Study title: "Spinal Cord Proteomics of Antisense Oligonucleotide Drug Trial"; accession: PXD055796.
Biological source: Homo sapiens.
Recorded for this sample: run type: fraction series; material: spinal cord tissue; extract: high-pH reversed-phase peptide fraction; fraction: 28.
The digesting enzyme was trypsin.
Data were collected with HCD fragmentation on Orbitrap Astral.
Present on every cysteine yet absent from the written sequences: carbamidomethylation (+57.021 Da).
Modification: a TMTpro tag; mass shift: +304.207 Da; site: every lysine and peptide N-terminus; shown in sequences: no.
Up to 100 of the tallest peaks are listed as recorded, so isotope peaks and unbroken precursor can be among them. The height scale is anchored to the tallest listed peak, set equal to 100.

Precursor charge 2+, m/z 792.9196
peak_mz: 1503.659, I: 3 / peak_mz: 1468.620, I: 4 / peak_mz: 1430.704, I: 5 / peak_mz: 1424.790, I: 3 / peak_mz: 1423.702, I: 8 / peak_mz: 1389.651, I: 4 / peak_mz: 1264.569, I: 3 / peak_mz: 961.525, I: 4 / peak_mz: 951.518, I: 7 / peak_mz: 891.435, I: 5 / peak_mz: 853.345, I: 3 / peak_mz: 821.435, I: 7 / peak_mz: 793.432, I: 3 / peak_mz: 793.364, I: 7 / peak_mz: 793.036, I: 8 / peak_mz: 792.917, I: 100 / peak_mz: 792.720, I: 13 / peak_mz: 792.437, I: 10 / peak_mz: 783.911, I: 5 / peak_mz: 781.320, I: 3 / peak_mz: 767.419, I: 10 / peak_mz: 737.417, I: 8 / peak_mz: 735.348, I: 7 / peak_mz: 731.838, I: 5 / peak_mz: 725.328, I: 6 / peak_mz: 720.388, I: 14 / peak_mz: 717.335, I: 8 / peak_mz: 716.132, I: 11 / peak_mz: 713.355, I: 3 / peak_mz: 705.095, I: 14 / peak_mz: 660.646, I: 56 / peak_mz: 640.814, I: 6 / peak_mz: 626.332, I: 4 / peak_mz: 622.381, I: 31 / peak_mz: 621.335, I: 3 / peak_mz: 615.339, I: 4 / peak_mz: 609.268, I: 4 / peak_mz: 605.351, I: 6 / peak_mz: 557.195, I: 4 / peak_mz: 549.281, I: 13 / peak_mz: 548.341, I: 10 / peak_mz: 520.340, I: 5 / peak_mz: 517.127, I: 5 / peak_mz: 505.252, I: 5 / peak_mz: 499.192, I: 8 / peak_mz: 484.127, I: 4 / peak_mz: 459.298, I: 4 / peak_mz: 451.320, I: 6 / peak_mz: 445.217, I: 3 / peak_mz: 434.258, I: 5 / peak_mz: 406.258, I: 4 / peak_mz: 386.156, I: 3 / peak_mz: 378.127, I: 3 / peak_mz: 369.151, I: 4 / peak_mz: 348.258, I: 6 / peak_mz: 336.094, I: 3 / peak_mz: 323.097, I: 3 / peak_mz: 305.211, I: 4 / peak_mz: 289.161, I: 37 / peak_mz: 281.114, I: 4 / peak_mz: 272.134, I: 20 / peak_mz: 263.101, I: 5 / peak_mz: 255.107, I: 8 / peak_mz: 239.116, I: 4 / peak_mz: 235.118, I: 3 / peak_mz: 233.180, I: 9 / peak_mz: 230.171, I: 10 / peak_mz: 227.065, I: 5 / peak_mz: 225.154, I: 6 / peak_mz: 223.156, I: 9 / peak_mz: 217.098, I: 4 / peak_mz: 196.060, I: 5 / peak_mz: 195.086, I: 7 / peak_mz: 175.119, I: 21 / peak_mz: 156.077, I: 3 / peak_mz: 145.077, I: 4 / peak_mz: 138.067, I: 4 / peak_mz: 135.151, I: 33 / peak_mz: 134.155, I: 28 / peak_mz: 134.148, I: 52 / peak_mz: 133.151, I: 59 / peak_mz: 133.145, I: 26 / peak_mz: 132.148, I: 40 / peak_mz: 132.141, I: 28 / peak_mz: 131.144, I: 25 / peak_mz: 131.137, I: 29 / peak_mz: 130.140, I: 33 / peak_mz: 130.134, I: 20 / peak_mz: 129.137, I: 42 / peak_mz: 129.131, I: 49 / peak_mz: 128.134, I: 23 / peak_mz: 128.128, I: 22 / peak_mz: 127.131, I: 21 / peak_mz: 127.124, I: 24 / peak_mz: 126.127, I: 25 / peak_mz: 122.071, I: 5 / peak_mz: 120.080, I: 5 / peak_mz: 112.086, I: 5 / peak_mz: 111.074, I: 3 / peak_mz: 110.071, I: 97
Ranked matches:
1. EDGEIDGNK - 99%
Calculated monoisotopic mass: 1583.8288 Da
Error: -2.6 ppm
Bonds covered: 6 of 8
Peptide ends: one end was not made by the enzyme
Order not shown by the fragments: G3-E4, G7-N8
Peak identities: 126.127 -> reporter; 127.124 -> reporter; 127.131 -> reporter; 128.128 -> reporter; 128.134 -> reporter; 129.131 -> reporter; 129.137 -> reporter; 130.134 -> reporter; 130.140 -> reporter; 131.137 -> reporter; 131.144 -> reporter; 132.141 -> reporter; 132.148 -> reporter; 133.145 -> reporter; 133.151 -> reporter; 134.148 -> reporter; 134.155 -> reporter; 135.151 -> reporter; 406.258 -> a1; 434.258 -> b1; 451.320 -> y1; 548.341 -> y2-NH3; 549.281 -> b2; 605.351 -> y3-NH3; 622.381 -> y3; 717.335 -> b4-H2O; 720.388 -> y4-NH3; 735.348 -> b4; 737.417 -> y4; 783.911 -> parent-H2O^2+; 792.917 -> parent^2+; 961.525 -> y6-H2O